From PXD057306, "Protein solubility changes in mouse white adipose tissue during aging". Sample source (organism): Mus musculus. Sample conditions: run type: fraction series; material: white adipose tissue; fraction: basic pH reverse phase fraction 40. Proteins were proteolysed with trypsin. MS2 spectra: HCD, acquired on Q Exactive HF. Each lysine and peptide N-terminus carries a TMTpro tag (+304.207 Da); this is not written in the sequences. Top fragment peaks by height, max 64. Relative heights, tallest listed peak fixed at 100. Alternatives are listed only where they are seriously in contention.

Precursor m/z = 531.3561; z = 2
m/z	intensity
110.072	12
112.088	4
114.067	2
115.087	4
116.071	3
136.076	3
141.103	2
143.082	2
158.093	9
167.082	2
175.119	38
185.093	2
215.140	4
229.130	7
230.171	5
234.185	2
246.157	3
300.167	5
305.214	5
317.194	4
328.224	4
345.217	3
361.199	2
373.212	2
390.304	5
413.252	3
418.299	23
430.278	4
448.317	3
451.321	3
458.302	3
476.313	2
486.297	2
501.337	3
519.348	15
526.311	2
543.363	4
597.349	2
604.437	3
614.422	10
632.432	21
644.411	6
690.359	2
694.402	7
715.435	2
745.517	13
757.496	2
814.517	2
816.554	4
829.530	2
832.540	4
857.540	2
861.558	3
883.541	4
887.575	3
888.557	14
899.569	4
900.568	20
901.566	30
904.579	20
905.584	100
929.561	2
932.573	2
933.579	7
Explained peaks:
112.088 immonium R-NH3
158.093 y1-NH3
175.119 y1
229.130 y2-NH3
246.157 y2
300.167 y3-NH3
305.214 cleaved tag
317.194 y3
328.224 int(TIL)
390.304 a1
413.252 y4-NH3
418.299 b1
430.278 y4
501.337 b2-H2O
519.348 b2
543.363 y5
604.437 a3
614.422 b3-H2O
632.432 b3
644.411 y6
745.517 b4
816.554 b5
Rank 1: LTILAAR
How sure: 0.99
PTMs: only the fixed ones
Theoretical neutral mass: 1060.6929 Da
Error: +4.4 ppm
Share of listed intensity explained: 39%
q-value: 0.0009
Taxon: Mus musculus